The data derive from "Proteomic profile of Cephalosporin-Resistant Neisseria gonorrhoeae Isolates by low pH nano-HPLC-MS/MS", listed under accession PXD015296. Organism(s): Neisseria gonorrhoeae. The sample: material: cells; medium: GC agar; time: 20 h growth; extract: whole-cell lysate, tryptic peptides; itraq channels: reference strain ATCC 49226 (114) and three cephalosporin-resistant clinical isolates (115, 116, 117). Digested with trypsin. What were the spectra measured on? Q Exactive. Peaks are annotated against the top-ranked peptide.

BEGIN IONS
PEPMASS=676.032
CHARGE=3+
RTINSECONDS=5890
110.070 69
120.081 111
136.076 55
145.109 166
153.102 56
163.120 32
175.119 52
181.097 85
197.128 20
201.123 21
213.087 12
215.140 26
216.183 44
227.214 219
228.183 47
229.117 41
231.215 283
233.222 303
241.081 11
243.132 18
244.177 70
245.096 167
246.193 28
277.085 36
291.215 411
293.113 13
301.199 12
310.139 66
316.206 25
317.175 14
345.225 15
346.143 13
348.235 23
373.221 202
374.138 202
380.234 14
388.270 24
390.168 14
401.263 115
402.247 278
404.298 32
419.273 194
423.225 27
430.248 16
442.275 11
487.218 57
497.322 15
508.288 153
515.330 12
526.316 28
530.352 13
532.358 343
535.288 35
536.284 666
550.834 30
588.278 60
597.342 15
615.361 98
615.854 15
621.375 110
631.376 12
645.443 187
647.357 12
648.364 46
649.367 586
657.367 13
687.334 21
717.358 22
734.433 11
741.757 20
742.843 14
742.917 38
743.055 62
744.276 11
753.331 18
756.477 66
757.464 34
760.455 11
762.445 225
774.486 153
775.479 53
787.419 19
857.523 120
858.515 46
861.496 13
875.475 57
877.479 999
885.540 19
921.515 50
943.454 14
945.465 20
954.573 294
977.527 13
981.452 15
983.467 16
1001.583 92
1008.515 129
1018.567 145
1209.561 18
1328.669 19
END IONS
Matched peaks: y(1) +K(+144.10) = 291.215, y(2) +Q = 419.273, y(3) +L = 532.358, y(4) +L = 645.443, y(5) +E = 774.486, y(6) +M(+15.99) = 921.515, y(7) +P = 1018.567, b(1) +(+144.10)-V = 244.177, b(2) +E = 373.221, b(3) +Y = 536.284, b(4) +L = 649.367, b(5) +I = 762.445, b(6) +D = 877.479, b(7) +M = 1008.515, y(2)-H2O = 401.263, y(2)-NH3 = 402.247, y(3)-NH3 = 515.330, y(5)-H2O = 756.477, y(5)-NH3 = 757.464, y(6)-CH4SO = 857.523, y(7)-CH4SO = 954.573, a(1) = 216.183, a(2) = 345.225, a(3) = 508.288, a(4) = 621.375, internal-ID-CO = 201.123, internal-EL-CO = 215.140, internal-ID = 229.117, internal-EL = 243.132, internal-PM(+15.99) = 245.096, internal-M(+15.99)E = 277.085, internal-EY = 293.113, internal-PM(+15.99)E = 374.138, internal-M(+15.99)EL = 390.168, immonium Y = 136.076, intact tag = 145.109
Likeliest peptide: (+144.10)-VEYLIDMPM(+15.99)ELLQK(+144.10) (0.99)
Elemental formula: C86[13C]6H152N18[15N]2O26S2; Theoretical neutral mass: 2025.0770 Da; Bonds covered: 13 of 13; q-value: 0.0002; Residues whose order the peaks leave open: none